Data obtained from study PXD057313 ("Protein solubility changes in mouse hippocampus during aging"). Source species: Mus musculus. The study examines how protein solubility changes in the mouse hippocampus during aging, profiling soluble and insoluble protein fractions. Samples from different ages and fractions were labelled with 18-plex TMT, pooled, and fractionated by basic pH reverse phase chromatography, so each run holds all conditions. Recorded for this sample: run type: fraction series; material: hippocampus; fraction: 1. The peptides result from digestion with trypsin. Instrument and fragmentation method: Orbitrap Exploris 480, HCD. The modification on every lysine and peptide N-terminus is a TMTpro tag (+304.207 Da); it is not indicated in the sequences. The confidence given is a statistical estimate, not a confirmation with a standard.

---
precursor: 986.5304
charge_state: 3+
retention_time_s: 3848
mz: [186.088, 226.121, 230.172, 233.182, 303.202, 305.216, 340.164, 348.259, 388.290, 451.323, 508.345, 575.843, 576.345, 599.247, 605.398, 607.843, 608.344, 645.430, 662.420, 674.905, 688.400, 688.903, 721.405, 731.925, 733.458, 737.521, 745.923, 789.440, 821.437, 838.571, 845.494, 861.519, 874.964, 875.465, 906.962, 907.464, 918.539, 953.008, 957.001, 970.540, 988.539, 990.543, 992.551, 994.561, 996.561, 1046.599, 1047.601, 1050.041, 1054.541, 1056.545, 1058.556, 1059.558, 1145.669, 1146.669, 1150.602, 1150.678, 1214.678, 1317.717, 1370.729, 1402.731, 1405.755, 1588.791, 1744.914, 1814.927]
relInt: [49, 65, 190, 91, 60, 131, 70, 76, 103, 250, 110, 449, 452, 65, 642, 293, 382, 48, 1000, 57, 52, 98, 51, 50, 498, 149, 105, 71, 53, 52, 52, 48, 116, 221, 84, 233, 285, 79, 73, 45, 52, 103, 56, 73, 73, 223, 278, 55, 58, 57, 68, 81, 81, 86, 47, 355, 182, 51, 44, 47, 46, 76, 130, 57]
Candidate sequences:
1. KTM[Oxidation]GGDPQNSGDVGAGQAGPGK, confident, 99%
Mods: oxidation on M3 | Molecular formula: C105[13C]21H208N30[15N]6O42S | Error: +6.7 ppm | Explained intensity: 59% | Bonds covered: 13 of 21 | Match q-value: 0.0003 | Protein match: Capping protein inhibiting regulator of actin like (Cracdl, E9Q3M9) | Protein positions: 845-866 | Observed mass: 2956.569 Da | Order not fixed by the main ion series: M3-D6, P7-S10, G11-D12, G14-A15
Interpreted peaks: 451.323 = y1 | 508.345 = y2 | 605.398 = y3 | 303.202 = y3++ | 662.420 = y4 | 733.458 = y5 | 861.519 = y6 | 918.539 = y7 | 1046.599 = y9 | 1145.669 = y10 | 1317.717 = y12 | 737.521 = b1 | 838.571 = b2 | 1214.678 = b6 | 607.843 = b6++ | 906.962 = b12++ | 1150.678 = b6-CH4SO | 186.088 = internal-GQ | 226.121 = internal-PQ | 340.164 = internal-PQN | 599.247 = internal-PQNSGD | 305.216 = tag ion | 608.344 = b6++ M+1 | 1047.601 = y9 M+1 | 1146.669 = y10 M+1